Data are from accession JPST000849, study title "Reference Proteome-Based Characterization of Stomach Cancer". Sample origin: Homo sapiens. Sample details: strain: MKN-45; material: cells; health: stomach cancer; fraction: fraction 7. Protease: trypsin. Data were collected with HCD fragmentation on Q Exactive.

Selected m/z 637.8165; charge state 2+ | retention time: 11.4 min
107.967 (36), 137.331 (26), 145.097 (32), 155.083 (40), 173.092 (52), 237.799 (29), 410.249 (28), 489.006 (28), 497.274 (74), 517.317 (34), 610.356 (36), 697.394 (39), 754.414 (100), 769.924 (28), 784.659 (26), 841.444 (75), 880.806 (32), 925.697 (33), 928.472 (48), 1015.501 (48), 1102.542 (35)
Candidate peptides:
1. ATSSSSGSLSATGR[+6.0201]	99%
Modified residues: a heavy SILAC label on R14
Elemental formula: C42[13C]6H85N17O23
Precursor mass error: -1.6 ppm
Matched intensity: 69%
Bond coverage: 9 of 13
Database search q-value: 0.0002
Source protein: Lamin-B2 (LMNB2, Q03252)
Protein positions: 417-430
Organism: Homo sapiens
Measured neutral mass: 1273.618 Da
Residues whose order the peaks leave open: A1-T2, A11-R14
Assigned peaks: {"a2": 145.097, "b2-H2O": 155.083, "b2": 173.092, "y4": 410.249, "y5": 497.274, "y6": 610.356, "y7": 697.394, "y8": 754.414, "y9": 841.444, "y10": 928.472, "y11": 1015.501, "y12": 1102.542}